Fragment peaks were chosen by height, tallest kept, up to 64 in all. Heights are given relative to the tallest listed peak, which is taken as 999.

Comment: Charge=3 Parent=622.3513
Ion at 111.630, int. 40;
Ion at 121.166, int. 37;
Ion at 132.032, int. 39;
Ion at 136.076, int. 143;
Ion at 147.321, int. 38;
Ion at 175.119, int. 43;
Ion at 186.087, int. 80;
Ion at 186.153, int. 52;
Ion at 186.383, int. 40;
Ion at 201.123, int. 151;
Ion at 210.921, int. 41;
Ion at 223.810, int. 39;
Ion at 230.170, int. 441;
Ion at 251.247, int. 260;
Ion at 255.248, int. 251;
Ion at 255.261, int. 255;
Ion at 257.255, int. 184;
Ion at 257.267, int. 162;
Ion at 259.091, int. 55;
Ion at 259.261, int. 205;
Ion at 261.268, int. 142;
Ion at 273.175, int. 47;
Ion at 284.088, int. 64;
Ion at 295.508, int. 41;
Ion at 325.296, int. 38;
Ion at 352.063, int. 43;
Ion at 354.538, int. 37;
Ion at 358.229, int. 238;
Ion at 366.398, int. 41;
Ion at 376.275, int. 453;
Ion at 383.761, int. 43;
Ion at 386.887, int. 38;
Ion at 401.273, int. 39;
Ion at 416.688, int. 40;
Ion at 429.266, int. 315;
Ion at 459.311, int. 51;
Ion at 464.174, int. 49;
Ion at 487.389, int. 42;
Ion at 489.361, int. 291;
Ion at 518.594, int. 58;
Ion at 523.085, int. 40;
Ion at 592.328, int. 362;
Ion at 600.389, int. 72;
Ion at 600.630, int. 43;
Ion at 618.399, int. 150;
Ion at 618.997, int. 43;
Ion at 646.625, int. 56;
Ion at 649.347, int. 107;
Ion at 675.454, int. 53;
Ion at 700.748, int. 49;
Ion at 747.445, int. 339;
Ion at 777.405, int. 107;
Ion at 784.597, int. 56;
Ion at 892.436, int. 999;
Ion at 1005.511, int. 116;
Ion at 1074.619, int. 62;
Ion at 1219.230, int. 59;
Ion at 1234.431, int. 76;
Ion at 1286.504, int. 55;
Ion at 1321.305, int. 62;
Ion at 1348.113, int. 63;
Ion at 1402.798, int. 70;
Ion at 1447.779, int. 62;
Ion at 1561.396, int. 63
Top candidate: [TMT6plex]-QAYGQDLIEELK[TMT6plex]
Assignment confidence: near certain
Modified residues: a TMT 6/10/11-plex tag on the N-terminus and a TMT 6/10/11-plex tag on K12
Calculated monoisotopic mass: 1864.0348 Da
Error: -1.4 ppm
Matched intensity: 56%
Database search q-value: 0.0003
Protein match: Annexin (MGAL_10B044679, A0A8B6DAC4)
Location: 45-56
Protein's organism: Mytilus galloprovincialis
Residues the ladder does not order: none
Peak labels: 136.076 -> imm Y | 186.087 -> int GQ | 230.170 -> cleaved tag | 259.091 -> int EE | 358.229 -> b1 | 376.275 -> y1 | 401.273 -> a2 | 429.266 -> b2 | 464.174 -> int YGQD | 489.361 -> y2 | 592.328 -> b3 | 600.389 -> y3-H2O | 618.399 -> y3 | 649.347 -> b4 | 747.445 -> y4 | 777.405 -> b5 | 892.436 -> b6 | 1005.511 -> b7

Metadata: The material is from Mytilus galloprovincialis. The sample: material: oocytes; multiplexed conditions: seawater control, DMSO 1.5 M, ethylene glycol 1.5 M, each cryoprotectant with flash freezing or monitored slow freezing; fraction: 3. Proteolytic enzyme: trypsin. Acquisition was done on LTQ Orbitrap Elite.